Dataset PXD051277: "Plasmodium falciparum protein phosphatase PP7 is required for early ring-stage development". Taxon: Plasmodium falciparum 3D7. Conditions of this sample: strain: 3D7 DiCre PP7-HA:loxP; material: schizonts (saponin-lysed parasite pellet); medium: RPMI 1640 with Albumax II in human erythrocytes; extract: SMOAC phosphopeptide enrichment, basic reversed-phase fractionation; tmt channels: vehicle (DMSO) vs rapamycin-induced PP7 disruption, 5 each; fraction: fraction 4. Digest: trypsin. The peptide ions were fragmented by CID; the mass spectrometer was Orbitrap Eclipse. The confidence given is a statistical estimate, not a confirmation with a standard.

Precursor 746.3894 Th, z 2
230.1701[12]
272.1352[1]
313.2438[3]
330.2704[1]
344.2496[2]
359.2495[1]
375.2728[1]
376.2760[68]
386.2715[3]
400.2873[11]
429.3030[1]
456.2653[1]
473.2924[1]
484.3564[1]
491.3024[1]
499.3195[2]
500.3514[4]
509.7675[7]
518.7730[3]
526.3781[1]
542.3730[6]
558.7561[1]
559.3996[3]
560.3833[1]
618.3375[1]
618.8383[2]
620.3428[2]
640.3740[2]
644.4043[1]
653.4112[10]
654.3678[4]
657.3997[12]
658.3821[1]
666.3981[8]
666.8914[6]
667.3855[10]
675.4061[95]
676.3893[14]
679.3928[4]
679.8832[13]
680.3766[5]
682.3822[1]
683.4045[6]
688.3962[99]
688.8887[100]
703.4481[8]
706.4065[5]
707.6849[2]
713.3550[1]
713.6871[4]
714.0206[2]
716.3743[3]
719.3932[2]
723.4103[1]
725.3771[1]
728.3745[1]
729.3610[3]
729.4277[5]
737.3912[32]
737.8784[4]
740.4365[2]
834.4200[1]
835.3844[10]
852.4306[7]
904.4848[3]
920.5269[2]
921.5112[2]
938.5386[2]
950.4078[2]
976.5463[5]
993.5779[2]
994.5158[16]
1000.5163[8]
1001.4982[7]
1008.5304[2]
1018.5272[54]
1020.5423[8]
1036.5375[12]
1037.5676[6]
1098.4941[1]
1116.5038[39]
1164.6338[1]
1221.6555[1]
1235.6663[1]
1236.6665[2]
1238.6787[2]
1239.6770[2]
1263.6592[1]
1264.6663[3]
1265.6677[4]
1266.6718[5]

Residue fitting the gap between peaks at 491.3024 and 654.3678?
Gap: 163.0654 | Match: tyrosine (Y) | Residue mass: 163.0633

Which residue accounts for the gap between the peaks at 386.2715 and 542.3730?
A residue mass of 156.1011, that of arginine (R), matches the observed gap of 156.1015.

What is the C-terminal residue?
Lysine, written K.

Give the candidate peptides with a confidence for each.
{"(+229.16)-RRDT(+79.97)YDK(+229.16)": 0.99}

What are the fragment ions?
{"376.2760": "y1", "491.3024": "y2", "654.3678": "y3", "835.3844": "y4", "950.4078": "y5", "386.2715": "b1", "542.3730": "b2", "657.3997": "b3", "1116.5038": "b6", "558.7561": "b6 2+", "359.2495": "y1-NH3", "473.2924": "y2-H2O", "852.4306": "y5-H3PO4", "1008.5304": "y6-H3PO4", "640.3740": "b3-NH3", "740.4365": "b4-H3PO4", "1018.5272": "b6-H3PO4", "1098.4941": "b6-H2O", "509.7675": "b6-H3PO4 2+", "737.3912": "prec-H2O 2+", "737.8784": "prec-NH3 2+", "230.1701": "intact tag"}

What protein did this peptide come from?
Serine/arginine-rich splicing factor 1 (PF3D7_0517300, Q8I3T5), residues 250 to 256.

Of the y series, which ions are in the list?
y1, y2, y3, y4 and y5.

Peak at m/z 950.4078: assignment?
That's y5 at m/z 950.4078, in other words the last 5 residues (DTYDK), charge 1+.